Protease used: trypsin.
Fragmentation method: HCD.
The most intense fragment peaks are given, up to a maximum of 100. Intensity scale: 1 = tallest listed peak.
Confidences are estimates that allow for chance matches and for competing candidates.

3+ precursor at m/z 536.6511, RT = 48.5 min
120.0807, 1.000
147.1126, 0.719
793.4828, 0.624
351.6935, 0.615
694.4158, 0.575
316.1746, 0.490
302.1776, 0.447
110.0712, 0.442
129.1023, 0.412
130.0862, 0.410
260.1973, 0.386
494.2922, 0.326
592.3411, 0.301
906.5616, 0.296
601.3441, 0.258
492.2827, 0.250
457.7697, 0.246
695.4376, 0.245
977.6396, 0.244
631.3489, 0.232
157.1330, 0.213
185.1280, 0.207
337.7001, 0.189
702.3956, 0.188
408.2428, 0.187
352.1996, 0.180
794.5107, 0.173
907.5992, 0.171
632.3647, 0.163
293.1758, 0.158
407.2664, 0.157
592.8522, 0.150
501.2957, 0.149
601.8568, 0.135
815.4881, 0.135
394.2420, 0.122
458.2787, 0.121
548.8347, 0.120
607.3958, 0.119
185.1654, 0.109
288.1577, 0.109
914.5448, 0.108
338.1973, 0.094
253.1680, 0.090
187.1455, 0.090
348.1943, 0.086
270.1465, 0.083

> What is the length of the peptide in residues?
14 residues.

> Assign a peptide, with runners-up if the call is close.
1) IRHSHALVSLSFLK: 99%

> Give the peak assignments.
110.07 (imm. H) | 120.08 (imm. F) | 129.10 (y1-H2O) | 130.09 (y1-NH3) | 147.11 (y1) | 157.13 (int. AL-CO) | 185.13 (int. AL) | 253.17 (b2-NH3) | 260.20 (y2) | 270.15 (int. SLS-H2O) | 288.16 (int. SLS) | 316.17 (b5++) | 348.19 (int. LSF) | 351.69 (b6++) | 407.27 (y3) | 457.77 (b8++) | 492.28 (b9-H2O++) | 548.83 (y10-H2O++) | 592.34 (b11-H2O++) | 601.34 (b11++) | 631.35 (b5) | 694.42 (y6) | 793.48 (y7) | 906.56 (y8) | 914.54 (b8)

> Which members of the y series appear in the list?
y1, y2, y3, y6, y7 and y8.

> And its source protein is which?
Insulin-like growth factor 1 receptor (IGF1R, P08069), residues 390 to 403.